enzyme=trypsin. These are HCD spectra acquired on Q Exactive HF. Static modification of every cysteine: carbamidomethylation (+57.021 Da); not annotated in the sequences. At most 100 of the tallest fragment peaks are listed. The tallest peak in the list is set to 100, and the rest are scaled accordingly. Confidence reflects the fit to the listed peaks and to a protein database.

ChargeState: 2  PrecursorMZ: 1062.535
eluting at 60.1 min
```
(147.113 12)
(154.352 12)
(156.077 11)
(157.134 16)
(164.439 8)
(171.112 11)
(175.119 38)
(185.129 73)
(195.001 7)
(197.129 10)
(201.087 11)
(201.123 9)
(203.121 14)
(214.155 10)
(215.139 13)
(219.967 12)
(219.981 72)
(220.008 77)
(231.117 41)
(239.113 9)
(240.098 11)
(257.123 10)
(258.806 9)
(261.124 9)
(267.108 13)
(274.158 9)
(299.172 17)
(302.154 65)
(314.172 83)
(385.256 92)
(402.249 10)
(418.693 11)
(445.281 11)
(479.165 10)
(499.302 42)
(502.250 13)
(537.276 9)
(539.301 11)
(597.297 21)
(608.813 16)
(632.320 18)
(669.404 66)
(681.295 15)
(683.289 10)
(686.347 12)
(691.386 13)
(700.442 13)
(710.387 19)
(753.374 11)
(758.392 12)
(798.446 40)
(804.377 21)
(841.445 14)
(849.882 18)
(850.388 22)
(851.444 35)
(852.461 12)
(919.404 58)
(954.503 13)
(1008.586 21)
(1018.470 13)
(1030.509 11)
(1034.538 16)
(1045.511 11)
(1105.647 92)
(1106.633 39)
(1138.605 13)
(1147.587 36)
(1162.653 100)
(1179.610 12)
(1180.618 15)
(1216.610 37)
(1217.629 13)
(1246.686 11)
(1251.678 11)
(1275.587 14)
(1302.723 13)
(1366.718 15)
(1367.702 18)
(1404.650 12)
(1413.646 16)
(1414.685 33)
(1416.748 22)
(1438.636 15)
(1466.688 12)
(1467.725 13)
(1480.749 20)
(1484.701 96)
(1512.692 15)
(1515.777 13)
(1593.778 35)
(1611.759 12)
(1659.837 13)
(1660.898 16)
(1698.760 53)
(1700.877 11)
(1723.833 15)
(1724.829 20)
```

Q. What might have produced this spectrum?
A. VMAVNENGM[Oxidation]GPPLEGLNPIR 0.99

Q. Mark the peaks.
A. y11 1162.653 | y10 1105.647 | y3 385.256 | y6 669.404 | b3 302.154 | y4 499.302 | b2 231.117 | y7 798.446 | y1 175.119 | y9 1008.586 | y16 13C 1724.829 | y14 1480.749 | b15 1512.692 | y16 1723.833 | b14-NH3 1438.636 | y13 1366.718 | a2 203.121 | y13-CH4SO 1302.723 | y16-CH4SO 1659.837 | a3 274.158

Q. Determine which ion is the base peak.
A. What appears at m/z 1162.653 is y11, namely the last 11 residues (GPPLEGLNPIR), charge 1+.

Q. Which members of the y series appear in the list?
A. y1, y3, y4, y6, y7, y9, y10, y11, y13, y14 and y16.

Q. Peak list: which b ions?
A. b2, b3 and b15.